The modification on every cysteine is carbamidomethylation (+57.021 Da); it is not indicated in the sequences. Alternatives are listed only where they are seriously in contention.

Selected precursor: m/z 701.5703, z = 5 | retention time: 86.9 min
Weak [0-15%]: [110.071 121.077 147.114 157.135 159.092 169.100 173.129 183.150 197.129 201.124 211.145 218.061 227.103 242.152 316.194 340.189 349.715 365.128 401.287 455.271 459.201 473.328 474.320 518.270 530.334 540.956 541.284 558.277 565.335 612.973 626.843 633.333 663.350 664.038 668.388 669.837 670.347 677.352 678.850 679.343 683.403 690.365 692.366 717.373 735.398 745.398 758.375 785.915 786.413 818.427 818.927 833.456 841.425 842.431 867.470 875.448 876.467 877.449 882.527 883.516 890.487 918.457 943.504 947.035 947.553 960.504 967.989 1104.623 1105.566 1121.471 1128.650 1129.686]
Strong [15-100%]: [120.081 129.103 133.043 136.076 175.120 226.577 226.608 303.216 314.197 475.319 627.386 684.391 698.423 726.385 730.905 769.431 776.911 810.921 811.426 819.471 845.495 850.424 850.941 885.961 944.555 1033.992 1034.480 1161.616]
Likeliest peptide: KGEDLFVEHTISLTEALCGFQFVLTHLDKR
ID confidence: high
Precursor mass error: +6.6 ppm
Matched intensity: 37%
Bond coverage: 14 of 29
Source protein: Chaperone protein dnaJ 2 (ATJ2, P42825)
Measured neutral mass: 3502.815 Da
Order not shown by the fragments: K1-E8, H9-S12, G19-Q21, F22-V23, H26-D28
Interpreted peaks: imm. H = 110.071, imm. F = 120.081, imm. C(cam) = 133.043, b2-NH3 = 169.100, y1 = 175.120, y2 = 303.216, CGF internal = 365.128, y13+++ = 540.956, y5 = 668.388, b12-H2O++ = 669.837, b12-NH3++ = 670.347, b12++ = 678.850, b13-H2O++ = 726.385, y12++ = 730.905, b13++ = 735.398, y6 = 769.431, b14-H2O++ = 776.911, b14++ = 785.915, b14++ iso1 = 786.413, y13++ = 810.921, y13++ iso1 = 811.426, b15-H2O++ = 841.425, b15++ = 850.424, y14++ = 867.470, b16-NH3++ = 877.449, y7 = 882.527, b16++ = 885.961, b8 = 918.457, y9 = 1128.650

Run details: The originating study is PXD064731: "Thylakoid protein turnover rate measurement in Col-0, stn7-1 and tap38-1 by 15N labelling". The sample comes from Arabidopsis thaliana. The sample: strain: Col-0; genotype: wild type; treatment: 15N metabolic labelling. Enzyme used for proteolysis: trypsin. The instrument in this experiment was Orbitrap Exploris 240; ions were fragmented by HCD.